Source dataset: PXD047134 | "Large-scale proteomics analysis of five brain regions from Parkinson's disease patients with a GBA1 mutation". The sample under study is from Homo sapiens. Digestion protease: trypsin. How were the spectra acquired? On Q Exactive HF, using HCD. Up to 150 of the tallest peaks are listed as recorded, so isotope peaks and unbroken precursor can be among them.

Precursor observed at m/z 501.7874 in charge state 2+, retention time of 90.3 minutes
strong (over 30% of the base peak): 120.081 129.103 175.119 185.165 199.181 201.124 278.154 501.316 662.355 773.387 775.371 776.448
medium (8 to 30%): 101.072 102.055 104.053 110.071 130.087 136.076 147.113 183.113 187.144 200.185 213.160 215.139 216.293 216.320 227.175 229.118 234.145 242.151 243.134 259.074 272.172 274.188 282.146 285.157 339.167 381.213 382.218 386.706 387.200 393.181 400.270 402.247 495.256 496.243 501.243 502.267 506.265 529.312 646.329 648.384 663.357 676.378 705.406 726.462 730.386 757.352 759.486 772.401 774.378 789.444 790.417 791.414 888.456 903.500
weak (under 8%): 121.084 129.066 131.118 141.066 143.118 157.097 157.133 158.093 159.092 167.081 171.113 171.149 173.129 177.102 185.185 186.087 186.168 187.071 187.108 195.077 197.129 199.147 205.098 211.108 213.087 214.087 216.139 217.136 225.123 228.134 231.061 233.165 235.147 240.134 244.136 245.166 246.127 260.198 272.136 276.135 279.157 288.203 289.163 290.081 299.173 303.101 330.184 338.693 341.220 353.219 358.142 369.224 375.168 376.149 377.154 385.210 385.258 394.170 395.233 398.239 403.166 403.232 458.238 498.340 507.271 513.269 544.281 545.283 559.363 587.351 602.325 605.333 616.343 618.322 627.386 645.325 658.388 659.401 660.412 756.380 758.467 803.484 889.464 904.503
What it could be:
1) VLQGVIDMK - 0.99
Chemical formula: C44H79N11O13S
Explained intensity: 34%
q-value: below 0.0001
From protein: Armadillo repeat-containing protein 8 (ARMC8, Q8IUR7)
Precursor neutral mass: 1001.560 Da
Residues whose order the peaks leave open: none
Interpreted peaks:
147.113	y1
278.154	y2
393.181	y3
506.265	y4
605.333	y5
662.355	y6
790.417	y7
903.500	y8
213.160	b2
341.220	b3
398.239	b4
129.103	y1-H2O
130.087	y1-NH3
375.168	y3-H2O
645.325	y6-NH3
772.401	y7-H2O
773.387	y7-NH3
386.706	y7-H2O^2
387.200	y7-NH3^2
381.213	b4-NH3
185.165	a2
285.157	int. QGV
299.173	int. LQG
385.210	int. GVID
101.072	imm(Q)
104.053	imm(M)
186.168	a2 M+1
279.157	y2 M+1
382.218	b4-NH3 M+1
507.271	y4 M+1
663.357	y6 M+1
791.414	y7 M+1
904.503	y8 M+1
Probably co-isolated: EVAGFVLNR, charge 2, m/z 502.78; its peaks: y1 175.119, b2 229.118, y2 289.163, y3 402.247, y4 501.316, y5 648.384, y6 705.406, y7 776.448